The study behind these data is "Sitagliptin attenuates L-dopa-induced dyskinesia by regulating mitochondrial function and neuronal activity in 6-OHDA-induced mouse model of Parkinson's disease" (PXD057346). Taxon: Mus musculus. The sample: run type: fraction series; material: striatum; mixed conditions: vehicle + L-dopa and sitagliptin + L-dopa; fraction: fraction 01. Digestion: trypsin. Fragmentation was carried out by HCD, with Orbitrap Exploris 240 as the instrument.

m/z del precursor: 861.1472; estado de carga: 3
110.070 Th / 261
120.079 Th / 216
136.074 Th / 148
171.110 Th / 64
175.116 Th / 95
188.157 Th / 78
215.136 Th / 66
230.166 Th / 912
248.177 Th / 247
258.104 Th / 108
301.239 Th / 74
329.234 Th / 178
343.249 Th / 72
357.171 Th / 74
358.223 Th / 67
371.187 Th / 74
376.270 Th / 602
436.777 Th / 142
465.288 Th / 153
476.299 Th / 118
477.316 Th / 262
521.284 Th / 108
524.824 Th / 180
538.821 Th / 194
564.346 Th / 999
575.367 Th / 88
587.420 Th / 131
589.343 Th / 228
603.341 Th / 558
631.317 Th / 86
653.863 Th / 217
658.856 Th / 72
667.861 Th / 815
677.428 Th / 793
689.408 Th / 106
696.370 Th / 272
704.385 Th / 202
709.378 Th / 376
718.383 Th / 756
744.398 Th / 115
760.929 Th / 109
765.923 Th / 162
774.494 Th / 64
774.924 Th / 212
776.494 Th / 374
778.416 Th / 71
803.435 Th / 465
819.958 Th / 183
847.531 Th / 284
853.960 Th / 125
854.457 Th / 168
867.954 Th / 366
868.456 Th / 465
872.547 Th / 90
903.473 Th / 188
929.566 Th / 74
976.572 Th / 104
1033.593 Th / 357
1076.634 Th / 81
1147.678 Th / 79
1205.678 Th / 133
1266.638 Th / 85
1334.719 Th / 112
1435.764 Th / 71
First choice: (+229.16)-K(+229.16)VGEGFEETLGEAVISTK(+229.16)
Posterior probability: 0.50
Lower-ranked matches: (+229.16)-K(+229.16)VGEGFEETLGEAVLSTK(+229.16) [0.50]
These differ only by I and L, which have the same mass.
Measured neutral mass: 2580.420 Da
Peaks accounted for for the leading candidate:
564.346 → y(3)
230.166 → intact tag
667.861 → b(8)(2+)
677.428 → y(4)
718.383 → b(9)(2+)
376.270 → y(1)
603.341 → b(7)(2+)
803.435 → b(11)(2+)
868.456 → b(12)(2+)+i
709.378 → b(9)-H2O(2+)
776.494 → y(5)
867.954 → b(12)(2+)
1033.593 → y(8)
847.531 → y(6)
477.316 → y(2)
120.079 → F immonium
774.924 → b(10)(2+)
538.821 → b(6)(2+)
903.473 → b(13)(2+)
765.923 → b(10)-H2O(2+)
465.288 → b(5)(2+)
436.777 → b(4)(2+)
1205.678 → b(7)
587.420 → b(1)
744.398 → y(12)-H2O(2+)
1334.719 → b(8)
258.104 → int. GEA
976.572 → y(7)
872.547 → b(4)
1076.634 → b(6)
929.566 → b(5)
357.171 → int. GEAV
371.187 → int. LGEA
658.856 → b(8)-H2O(2+)
1435.764 → b(9)
215.136 → int. TL
171.110 → int. LG